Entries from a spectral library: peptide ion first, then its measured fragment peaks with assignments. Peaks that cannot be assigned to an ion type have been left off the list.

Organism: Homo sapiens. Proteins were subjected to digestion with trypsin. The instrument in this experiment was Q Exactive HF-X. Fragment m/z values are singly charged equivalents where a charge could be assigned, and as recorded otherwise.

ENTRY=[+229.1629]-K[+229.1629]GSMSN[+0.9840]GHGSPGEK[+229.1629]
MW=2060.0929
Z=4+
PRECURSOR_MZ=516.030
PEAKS
(110.07 77) = Imm-H | (155.08 5) = int. PG |
(167.09 4) = int. GH-CO | (195.09 7) = int. GH |
(230.17 61) = whole tag | (376.28 28) = y(1) |
(505.32 11) = y(2) | (562.34 38) = y(3) |
(659.39 66) = y(4) | (746.43 5) = y(5) |
(803.45 6) = y(6) | (834.53 6) = a(4) |
(862.52 6) = b(4) | (921.56 5) = a(5) |
(949.56 17) = b(5) | (1064.58 51) = b(6) |
(1093.61 31) = a(7) | (1103.59 7) = b(7)-H2O |
(1121.60 100) = b(7) | (1230.67 40) = a(8) |
(1258.66 26) = b(8) | (1287.69 8) = a(9) |
(1315.68 13) = b(9) | (1384.71 10) = b(10)-H2O
//
Estimated confidence: firm

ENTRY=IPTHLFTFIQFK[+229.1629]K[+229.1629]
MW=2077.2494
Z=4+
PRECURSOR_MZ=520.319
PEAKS
(101.07 7) = Imm-Q | (110.07 45) = Imm-H |
(120.08 77) = Imm-F | (221.13 7) = int. FT-CO |
(223.16 11) = int. HL-CO | (230.17 46) = whole tag |
(231.11 7) = int. FT-H2O | (239.11 10) = int. TH |
(249.12 6) = int. FT | (251.15 15) = int. HL |
(318.16 11) = int. PTH-H2O | (336.17 19) = int. PTH |
(352.20 7) = int. THL | (376.28 26) = y(1) |
(421.26 9) = a(4) | (431.24 4) = b(4)-H2O |
(449.25 21) = b(4) | (534.34 6) = a(5) |
(562.34 6) = b(5) | (596.32 8) = int. PTHLF |
(697.37 8) = int. PTHLFT | (733.54 24) = y(2) |
(792.44 10) = b(7)-H2O | (880.60 66) = y(3) |
(991.64 30) = y(4)-NH3 | (1008.66 100) = y(4) |
(1121.75 39) = y(5) | (1268.82 15) = y(6) |
(1369.87 16) = y(7) | (1516.93 31) = y(8)
//
Estimated confidence: firm